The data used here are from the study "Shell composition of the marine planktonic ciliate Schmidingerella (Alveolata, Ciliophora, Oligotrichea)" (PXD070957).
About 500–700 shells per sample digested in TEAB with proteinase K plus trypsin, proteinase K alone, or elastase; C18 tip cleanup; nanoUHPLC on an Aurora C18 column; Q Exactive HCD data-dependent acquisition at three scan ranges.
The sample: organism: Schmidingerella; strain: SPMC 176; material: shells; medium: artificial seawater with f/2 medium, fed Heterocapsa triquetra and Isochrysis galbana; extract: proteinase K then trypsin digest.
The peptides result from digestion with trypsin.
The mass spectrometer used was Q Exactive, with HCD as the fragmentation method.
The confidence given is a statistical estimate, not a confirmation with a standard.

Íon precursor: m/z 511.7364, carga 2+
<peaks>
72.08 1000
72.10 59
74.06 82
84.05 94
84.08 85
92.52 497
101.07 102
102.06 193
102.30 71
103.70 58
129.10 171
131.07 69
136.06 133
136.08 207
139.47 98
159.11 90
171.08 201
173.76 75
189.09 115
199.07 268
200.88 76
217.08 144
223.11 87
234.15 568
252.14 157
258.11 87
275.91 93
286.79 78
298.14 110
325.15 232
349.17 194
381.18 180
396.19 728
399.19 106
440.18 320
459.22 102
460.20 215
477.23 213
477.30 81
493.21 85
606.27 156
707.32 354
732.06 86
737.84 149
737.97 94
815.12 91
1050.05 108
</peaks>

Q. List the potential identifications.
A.
  ESVTEQDSK (secure, 99%)

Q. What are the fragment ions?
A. V immonium (72.08), T immonium (74.06), E-H2O immonium (84.05), K-NH3 immonium (84.08), Q immonium (101.07), a1 (102.06), y1-H2O (129.10), a2 (189.09), b2-H2O (199.07), b2 (217.08), y2 (234.15), internal-EQ (258.11), b3-H2O (298.14), y3 (349.17), b4-H2O (399.19), y4-H2O (459.22), y4-NH3 (460.20), y4 (477.23), y5 (606.27), y6 (707.32)

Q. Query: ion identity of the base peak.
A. The ion at m/z 72.08 is V immonium, corresponding to the immonium ion of valine.

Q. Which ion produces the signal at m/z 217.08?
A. Peak m/z 217.08 -> b2: the first 2 residues (ES), charge 1+.

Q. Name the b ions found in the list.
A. b2.